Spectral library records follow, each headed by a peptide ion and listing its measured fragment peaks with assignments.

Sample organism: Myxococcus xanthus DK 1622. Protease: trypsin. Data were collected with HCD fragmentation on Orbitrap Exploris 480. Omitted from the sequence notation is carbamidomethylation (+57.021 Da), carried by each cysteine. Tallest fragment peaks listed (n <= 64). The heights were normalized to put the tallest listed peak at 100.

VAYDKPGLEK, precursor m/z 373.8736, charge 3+
251.104;9
254.114;7
258.143;9 (y2-H2O)
260.198;7
272.171;14
276.163;15
279.099;15
285.011;10
286.010;9
286.152;10
287.008;30
288.204;16
303.180;14
304.161;26
308.169;7
315.664;75
326.143;22
334.657;8
337.227;14
341.208;7
346.157;11
347.207;15
352.162;16
354.142;9
355.071;37
355.660;23
356.157;19
357.069;59
361.210;8
362.653;9
366.716;8
366.840;8
367.215;8
368.541;11
379.211;8
384.195;16
386.216;21
393.724;10 (y7++)
397.211;9 (int(PGLE))
415.204;11
432.221;47
449.755;11
450.254;30
459.262;16
466.242;15 (y8-H2O++)
467.238;8
469.251;8
475.253;69 (y8++)
499.299;39
501.769;9 (y9-H2O++)
504.770;13
508.798;11
510.770;57 (y9++)
511.279;37
515.261;18
525.304;7 (y5-H2O)
533.268;100
543.320;76 (y5)
611.314;8
630.322;64
640.324;8
671.408;27 (y6)
786.435;53 (y7)
787.448;18
Chance of being right: 0.99

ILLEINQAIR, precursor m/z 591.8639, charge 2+
257.126;1
261.159;2
262.117;1
272.175;4
283.139;1
288.201;4 (y2)
295.236;2
331.139;3
340.261;7 (b3)
356.219;8 (int(LLE))
357.717;1 (y6++)
359.240;6 (y3)
411.205;3
420.216;3
441.309;3 (a4)
456.244;1
469.303;7 (b4)
470.292;2
478.778;6 (y8++)
487.304;4 (y4)
515.329;4
517.269;5
535.319;3 (y9++)
546.276;5
549.258;3
574.279;4
583.310;2
588.313;6
601.342;29 (y5)
631.295;2
640.329;2
650.343;2
652.337;2
664.290;6
691.376;1
697.392;2 (y6-NH3)
701.382;2
714.426;45 (y6)
735.381;11
736.370;4
749.411;2
753.400;2
758.389;5
763.365;2
825.449;3 (y7-H2O)
826.444;4 (y7-NH3)
827.428;1
834.443;2
841.466;2
843.468;60 (y7)
850.465;3
876.433;2
884.435;1
921.468;3
937.503;13
939.521;6 (y8-NH3)
954.546;3
956.553;100 (y8)
991.466;3
1013.566;1
1068.538;4
1069.640;14 (y9)
1104.554;2
1175.587;2
Chance of being right: 0.99

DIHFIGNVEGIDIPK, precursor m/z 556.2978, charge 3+
286.140;21 (int(VEG))
297.155;6
299.671;9
328.184;7
346.087;8
348.166;6 (b3-H2O)
357.251;20 (y3)
366.177;32 (b3)
371.232;7
376.691;11
397.172;12
399.209;5
415.184;11 (int(EGID))
426.224;32
434.239;5
434.741;8
447.246;8
448.735;5 (b8++)
469.703;11
472.276;20 (y4)
483.695;20
506.279;6
513.245;45 (b4)
526.242;5
527.292;7
538.275;5
540.234;5
550.608;7
569.280;5
585.362;6 (y5)
589.353;17
601.353;6
603.813;6
607.327;10
626.329;37 (b5)
642.384;100 (y6)
655.351;11
658.332;5
672.368;7
683.354;24 (b6)
692.361;6
693.364;7
697.368;12
719.828;7
730.410;12
743.395;9
744.419;5
749.354;17
752.382;11 (b14-NH3++)
753.412;24 (y7-H2O)
767.363;11
769.395;12
771.426;54 (y7)
780.378;7
786.355;5
797.396;94 (b7)
810.451;9
814.432;11
863.464;8
880.447;7
893.497;13
896.465;30 (b8)
911.499;6
916.492;14
Chance of being right: 0.99

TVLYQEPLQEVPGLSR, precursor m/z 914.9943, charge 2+
258.108;7 (int(QE))
262.152;7 (y2)
277.155;4 (int(LY))
292.131;9 (int(YQ))
294.182;6
300.156;3
312.156;8
314.208;20 (b3)
405.217;12 (int(LYQ))
421.170;9 (int(YQE))
422.240;3
432.254;3 (y4)
449.279;5 (a4)
477.272;5 (b4)
529.310;58 (y5)
534.259;5 (int(LYQE))
537.270;3
548.312;7 (y10++)
554.292;4
567.314;5 (int(PLQEV))
605.336;3 (b5)
628.379;10 (y6)
668.364;2
676.870;3 (y12++)
708.334;5
715.375;2
716.367;6 (b6-H2O)
717.349;3 (b6-NH3)
734.373;10 (b6)
747.324;3
755.834;4
756.332;7
757.427;11 (y7)
758.412;5
758.903;3
764.840;12
768.399;3
781.307;3
805.878;2
806.386;3
814.381;6
885.479;8 (y8)
896.903;4
897.444;3
905.401;9
905.914;10
906.438;6
918.468;14
998.567;5 (y9)
1029.524;3
1030.514;3
1047.514;5
1048.526;6
1095.617;100 (y10)
1095.925;3
1201.627;4
1206.655;4 (y11-H2O)
1224.659;33 (y11)
1335.680;8 (y12-NH3)
1352.720;21 (y12)
1423.729;2
1515.778;14 (y13)
1528.671;3
1628.858;3 (y14)
Chance of being right: 0.99

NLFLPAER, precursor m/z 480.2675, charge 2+
251.152;4
261.161;4 (int(LF))
285.156;4
286.137;8
303.157;3
316.165;3
345.224;5
346.226;5
350.219;2
357.195;3 (b3-H2O)
358.179;3 (b3-NH3)
365.208;2
375.203;26 (b3)
377.178;2
385.211;2
402.242;3
424.240;2
428.241;4
429.268;2
430.685;7
444.684;21
449.740;17
455.224;9 (y4-NH3)
456.911;2
461.256;2
462.258;3
463.239;3
466.204;4
471.761;2 (prec-NH3++)
472.251;62 (y4)
490.268;3
499.276;4
502.281;2
522.267;6
558.825;2
559.324;5
560.326;9
561.319;10
567.324;2 (b5-H2O)
584.328;7
585.336;37 (b5)
605.305;11
606.371;2
619.361;3
632.844;2
637.338;2
641.843;19
647.392;2
648.331;24
662.397;2
672.411;3
673.413;9
674.407;13
732.405;100 (y6)
745.431;5
747.412;8
760.476;3
761.414;17
787.491;2
845.483;3 (y7)
846.482;3 (y7 M+1)
855.473;13
898.475;15
997.561;3
Chance of being right: 0.99